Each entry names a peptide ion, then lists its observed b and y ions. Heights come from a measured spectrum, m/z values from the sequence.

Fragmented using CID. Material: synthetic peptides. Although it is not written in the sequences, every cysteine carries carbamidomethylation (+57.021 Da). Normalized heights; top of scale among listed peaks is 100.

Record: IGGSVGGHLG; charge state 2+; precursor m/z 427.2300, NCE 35
171.113 21 b2+
189.123 7 y2+
228.134 12 b3+
270.150 12 y6++
313.666 5 y7++
315.166 30 b4+
326.182 6 y3+
333.172 11 b8++
342.177 12 y8++
370.688 9 y9++
383.204 21 y4+
389.714 59 b9++
414.235 43 b5+
440.225 100 y5+
471.256 6 b6+
528.278 5 b7+
539.294 44 y6+
626.326 13 y7+
665.337 12 b8+
683.347 58 y8+
740.369 66 y9+

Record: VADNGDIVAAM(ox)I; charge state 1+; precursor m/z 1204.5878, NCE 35
400.183 2 b4+
421.212 3 y4+
520.280 8 y5+
572.231 4 b6+
685.315 20 b7+
784.384 55 b8+
805.412 3 y8+
855.421 24 b9+
919.455 7 y9+
926.458 59 b10+
1034.482 6 y10+
1073.493 100 b11+
1105.519 4 y11+

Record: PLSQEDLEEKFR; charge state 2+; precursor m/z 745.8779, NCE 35
298.176 6 b3+
322.187 12 y2+
426.235 6 b4+
450.282 24 y3+
468.743 1 y7++
555.277 11 b5+
579.325 30 y4+
597.293 6 y9++
640.810 100 y10++
670.304 25 b6+
697.352 30 y11++
708.367 21 y5+
783.388 3 b7+
821.452 36 y6+
912.431 9 b8+
936.479 31 y7+
1041.474 10 b9+
1065.521 27 y8+
1169.568 7 b10+
1193.580 9 y9+
1280.612 29 y10+
1316.637 8 b11+
1393.696 2 y11+

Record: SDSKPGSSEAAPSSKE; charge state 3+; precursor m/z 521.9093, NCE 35
203.066 4 b2+
274.140 37 y5++
276.155 2 y2+
309.658 8 y6++
345.177 2 y7++
363.187 3 y3+
373.669 2 b8++
409.698 2 y8++
418.193 10 b4+
438.191 11 b9++
450.219 6 y4+
453.214 3 y9++
473.709 32 b10++
496.730 2 y10++
509.228 61 b11++
515.246 5 b5+
547.272 100 y5+
557.754 4 b12++
572.267 3 b6+
573.767 4 y12++
601.270 10 b13++
618.309 19 y6+
637.815 6 y13++
644.786 4 b14++
659.299 4 b7+
681.331 41 y14++
689.346 15 y7+
708.834 20 b15++
738.844 2 y15++
746.332 2 b8+
818.389 3 y8+
875.374 4 b9+
946.411 4 b10+
1017.448 10 b11+

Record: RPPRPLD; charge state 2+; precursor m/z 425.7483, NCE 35
134.045 2 y1+
247.129 11 y2+
254.161 30 b2+
302.688 5 b5++
344.182 13 y3+
347.698 100 y6++
351.214 8 b3+
359.230 63 b6++
500.283 2 y4+
507.315 8 b4+
597.336 24 y5+
604.368 1 b5+
694.388 41 y6+

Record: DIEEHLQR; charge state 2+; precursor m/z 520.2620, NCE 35
175.119 11 y1+
229.118 30 b2+
277.164 11 y4++
303.178 33 y2+
341.685 7 y5++
358.161 13 b3+
406.206 71 y6++
416.262 44 y3+
462.749 100 y7++
487.203 7 b4+
553.320 67 y4+
624.262 22 b5+
682.363 70 y5+
737.346 25 b6+
811.406 100 y6+
865.405 18 b7+